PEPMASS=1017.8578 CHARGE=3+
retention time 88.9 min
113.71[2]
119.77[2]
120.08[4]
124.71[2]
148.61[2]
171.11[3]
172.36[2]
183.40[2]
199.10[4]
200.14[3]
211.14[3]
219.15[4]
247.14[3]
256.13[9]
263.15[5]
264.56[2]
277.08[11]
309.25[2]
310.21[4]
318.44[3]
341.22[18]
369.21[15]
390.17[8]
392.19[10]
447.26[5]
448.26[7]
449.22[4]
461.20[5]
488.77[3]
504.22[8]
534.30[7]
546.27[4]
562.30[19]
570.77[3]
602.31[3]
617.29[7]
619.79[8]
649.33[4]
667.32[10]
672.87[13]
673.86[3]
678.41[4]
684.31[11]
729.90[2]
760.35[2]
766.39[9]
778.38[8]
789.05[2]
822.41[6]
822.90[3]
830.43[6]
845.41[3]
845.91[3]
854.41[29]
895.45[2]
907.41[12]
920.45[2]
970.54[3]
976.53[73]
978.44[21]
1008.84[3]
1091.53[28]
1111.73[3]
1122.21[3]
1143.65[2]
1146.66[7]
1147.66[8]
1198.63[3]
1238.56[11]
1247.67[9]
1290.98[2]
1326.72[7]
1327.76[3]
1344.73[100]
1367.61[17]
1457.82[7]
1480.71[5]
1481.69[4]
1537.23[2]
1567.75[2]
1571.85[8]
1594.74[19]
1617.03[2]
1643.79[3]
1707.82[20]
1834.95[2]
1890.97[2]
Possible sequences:
#1 (ac)-HVEGLSEEAIMELNLPTGIPIVYELDK, good, 90%
Formula: C137H219N31O45S; Calculated mass: 3050.5522 Da; Precursor mass error: -0.2 ppm; Share of listed intensity explained: 59%; Source protein: Probable phosphoglycerate mutase 4 (PGAM4, Q8N0Y7); Precursor neutral mass: 3050.552 Da
Matched peaks: 171.11: int GL, 211.14: int LP, 256.13: int PTG, 310.21: int PIV, 341.22: int LNL, 369.21: int LPTG, 488.77: y8++, 602.31: int PIVYE, 619.79: b11++, 667.32: y5, 672.87: y12++, 684.31: b12++, 766.39: y6, 845.41: b15-H2O++, 845.91: b15-NH3++, 854.41: b15++, 976.53: y8, 1238.56: b11, 1247.67: y11, 1326.72: y12-H2O, 1344.73: y12, 1367.61: b12, 1457.82: y13, 1480.71: b13, 1571.85: y14, 1594.74: b14, 1707.82: b15

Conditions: The sample was sourced from Homo sapiens. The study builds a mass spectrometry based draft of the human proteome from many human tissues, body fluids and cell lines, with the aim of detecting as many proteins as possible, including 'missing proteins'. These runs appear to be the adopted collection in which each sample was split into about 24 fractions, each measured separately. Proteins were cut into peptides with trypsin. Fragmentation | HCD.